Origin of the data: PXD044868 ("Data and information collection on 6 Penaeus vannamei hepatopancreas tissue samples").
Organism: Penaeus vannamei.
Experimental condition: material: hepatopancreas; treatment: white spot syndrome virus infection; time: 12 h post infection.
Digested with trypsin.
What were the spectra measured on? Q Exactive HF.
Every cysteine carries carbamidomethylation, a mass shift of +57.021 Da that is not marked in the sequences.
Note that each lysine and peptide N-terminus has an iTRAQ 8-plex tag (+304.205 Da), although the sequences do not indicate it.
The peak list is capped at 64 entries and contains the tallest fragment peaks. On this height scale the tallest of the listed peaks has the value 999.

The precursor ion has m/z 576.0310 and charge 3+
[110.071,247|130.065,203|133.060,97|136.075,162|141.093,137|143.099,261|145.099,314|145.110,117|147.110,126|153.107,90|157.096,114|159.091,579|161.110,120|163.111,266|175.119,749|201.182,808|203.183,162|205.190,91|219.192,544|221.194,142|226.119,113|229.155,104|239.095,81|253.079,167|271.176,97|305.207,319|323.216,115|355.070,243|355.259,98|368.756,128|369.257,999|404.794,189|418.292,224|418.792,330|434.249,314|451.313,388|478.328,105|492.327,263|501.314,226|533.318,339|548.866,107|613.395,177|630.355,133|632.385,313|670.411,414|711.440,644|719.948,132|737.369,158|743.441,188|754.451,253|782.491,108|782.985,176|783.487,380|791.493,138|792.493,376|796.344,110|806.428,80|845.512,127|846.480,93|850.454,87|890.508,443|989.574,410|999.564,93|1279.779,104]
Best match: KVFLENVIR, probability 99%
Molecular formula: C66[13C]14H136N20[15N]2O19 | Calculated mass: 1725.0762 Da | Mass error: -2.9 ppm | Bonds covered: 8 of 8 | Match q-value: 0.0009 | Neutral mass: 1725.071 Da | Termini: one end was not made by the enzyme
Peak assignments: [(175.119, "y1"), (271.176, "y2-NH3"), (369.257, "b1²⁺"), (418.792, "b2²⁺"), (492.327, "b3²⁺"), (501.314, "y4"), (548.866, "b4²⁺"), (613.395, "b5²⁺"), (630.355, "y5"), (670.411, "b6²⁺"), (711.440, "b7-NH3²⁺"), (719.948, "b7²⁺"), (743.441, "y6"), (890.508, "y7"), (989.574, "y8")]